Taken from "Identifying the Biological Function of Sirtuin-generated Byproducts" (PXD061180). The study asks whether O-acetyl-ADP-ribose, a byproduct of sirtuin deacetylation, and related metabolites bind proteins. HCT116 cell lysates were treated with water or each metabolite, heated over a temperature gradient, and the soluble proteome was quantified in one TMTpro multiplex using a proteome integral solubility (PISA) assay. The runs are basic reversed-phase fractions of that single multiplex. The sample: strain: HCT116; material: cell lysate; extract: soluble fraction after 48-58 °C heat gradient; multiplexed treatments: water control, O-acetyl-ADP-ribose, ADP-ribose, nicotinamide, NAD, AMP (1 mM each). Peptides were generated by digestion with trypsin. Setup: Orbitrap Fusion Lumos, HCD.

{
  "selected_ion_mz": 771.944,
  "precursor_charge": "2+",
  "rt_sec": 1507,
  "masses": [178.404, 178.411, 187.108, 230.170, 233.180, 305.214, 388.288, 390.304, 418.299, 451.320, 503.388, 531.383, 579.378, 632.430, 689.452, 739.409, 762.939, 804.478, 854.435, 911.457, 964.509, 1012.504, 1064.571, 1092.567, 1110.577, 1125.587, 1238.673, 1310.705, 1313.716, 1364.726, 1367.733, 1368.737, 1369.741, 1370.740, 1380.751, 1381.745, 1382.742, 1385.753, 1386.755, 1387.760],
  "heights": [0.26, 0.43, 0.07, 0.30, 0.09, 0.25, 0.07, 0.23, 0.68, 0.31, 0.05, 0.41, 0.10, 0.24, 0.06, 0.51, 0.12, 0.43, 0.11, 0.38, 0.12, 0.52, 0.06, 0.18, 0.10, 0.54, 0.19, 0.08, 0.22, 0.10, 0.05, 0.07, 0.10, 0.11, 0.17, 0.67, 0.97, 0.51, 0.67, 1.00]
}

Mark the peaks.
305.214 whole tag, 390.304 a1, 418.299 b1, 451.320 y1, 503.388 a2, 531.383 b2, 579.378 y2, 632.430 b3, 689.452 b4, 739.409 y3, 762.939 parent-H2O^2, 804.478 b5, 854.435 y4, 911.457 y5, 964.509 b6, 1012.504 y6, 1064.571 a7, 1092.567 b7, 1125.587 y7

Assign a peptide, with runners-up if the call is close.
[+304.2071]-LLTGDC[+57.0215]QK[+304.2071]
Confidence: 0.99

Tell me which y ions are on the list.
y1, y2, y3, y4, y5, y6 and y7.